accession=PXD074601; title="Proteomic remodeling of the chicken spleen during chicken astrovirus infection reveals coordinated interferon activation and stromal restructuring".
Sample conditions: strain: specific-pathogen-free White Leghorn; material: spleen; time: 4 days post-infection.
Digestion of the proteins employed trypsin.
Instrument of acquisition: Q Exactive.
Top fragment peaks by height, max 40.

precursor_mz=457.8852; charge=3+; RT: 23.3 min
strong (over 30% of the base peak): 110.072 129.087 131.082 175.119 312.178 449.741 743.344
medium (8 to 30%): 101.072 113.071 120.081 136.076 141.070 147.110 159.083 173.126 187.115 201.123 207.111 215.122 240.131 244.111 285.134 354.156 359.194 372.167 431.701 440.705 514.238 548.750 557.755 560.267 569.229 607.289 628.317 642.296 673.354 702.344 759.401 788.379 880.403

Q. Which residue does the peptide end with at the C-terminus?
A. It is arginine (R).

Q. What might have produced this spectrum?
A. GTVSFHTQSDHR [high, 99%]

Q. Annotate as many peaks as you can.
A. 175.119 -> y1+ +R, 312.178 -> y2+ +H, 514.238 -> y4+ +SD, 642.296 -> y5+ +Q, 743.344 -> y6+ +T, 880.403 -> y7+ +H, 440.705 -> y7++, 557.755 -> y9++ +SF, 607.289 -> y10++ +V, 431.701 -> y7-H2O++, 548.750 -> y9-H2O++, 240.131 -> b3-H2O+, 131.082 -> a2+, 201.123 -> internal TV, 285.134 -> internal FH, 354.156 -> internal SFH-H2O, 372.167 -> internal SFH, 101.072 -> imm Q, 110.072 -> imm H, 120.081 -> imm F